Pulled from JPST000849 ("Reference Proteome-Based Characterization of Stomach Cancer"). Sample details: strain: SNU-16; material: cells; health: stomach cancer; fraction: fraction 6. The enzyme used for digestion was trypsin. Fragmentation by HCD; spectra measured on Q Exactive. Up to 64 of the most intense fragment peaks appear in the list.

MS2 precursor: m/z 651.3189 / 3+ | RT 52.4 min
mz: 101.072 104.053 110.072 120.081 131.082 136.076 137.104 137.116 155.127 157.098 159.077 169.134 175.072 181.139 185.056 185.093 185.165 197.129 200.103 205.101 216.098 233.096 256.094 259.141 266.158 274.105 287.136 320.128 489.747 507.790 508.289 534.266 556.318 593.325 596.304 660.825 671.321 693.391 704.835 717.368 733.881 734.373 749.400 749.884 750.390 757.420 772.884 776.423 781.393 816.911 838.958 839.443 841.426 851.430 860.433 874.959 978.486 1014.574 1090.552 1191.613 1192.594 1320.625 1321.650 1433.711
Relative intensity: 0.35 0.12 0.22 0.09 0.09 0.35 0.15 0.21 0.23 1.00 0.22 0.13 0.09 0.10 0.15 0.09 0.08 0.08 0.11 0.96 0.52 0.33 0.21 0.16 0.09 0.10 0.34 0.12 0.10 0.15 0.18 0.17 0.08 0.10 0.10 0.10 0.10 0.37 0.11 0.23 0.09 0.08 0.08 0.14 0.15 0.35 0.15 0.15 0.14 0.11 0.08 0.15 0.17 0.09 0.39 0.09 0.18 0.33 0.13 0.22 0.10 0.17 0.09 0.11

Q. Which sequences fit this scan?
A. TMSAQIEGGVHGLHSYEK[Label:13C(6)15N(2)], probability 99%

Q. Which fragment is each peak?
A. int(GV) at 157.098, a2 at 205.101, y16++ at 860.433, imm. Q at 101.072, imm. Y at 136.076, int(SAQ) at 287.136, b2 at 233.096, y1 at 155.127, y13++ at 717.368, imm. H at 110.072, y11 at 1191.613, int(SA) at 159.077, y1-H2O at 137.116, y8 at 978.486, y4 at 534.266, y7 at 841.426, y12 at 1320.625, y14-NH3++ at 772.884, y14++ at 781.393, imm. M at 104.053, b3 at 320.128, y13 at 1433.711, y15++ at 816.911, int(AQ) at 200.103, y8++ at 489.747, y11++ at 596.304, y12++ at 660.825, y5 at 671.321, int(SA-CO) at 131.082, y16-H2O++ at 851.430, y2-H2O at 266.158

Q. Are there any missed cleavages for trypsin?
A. No missed cleavages.

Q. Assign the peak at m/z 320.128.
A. The peak at m/z 320.128 is b3: the first 3 residues (TMS), charge 1+.

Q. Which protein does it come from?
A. Inosine-5'-monophosphate dehydrogenase 1 (IMPDH1, P20839), residues 494 to 511.

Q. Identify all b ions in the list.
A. b2 and b3.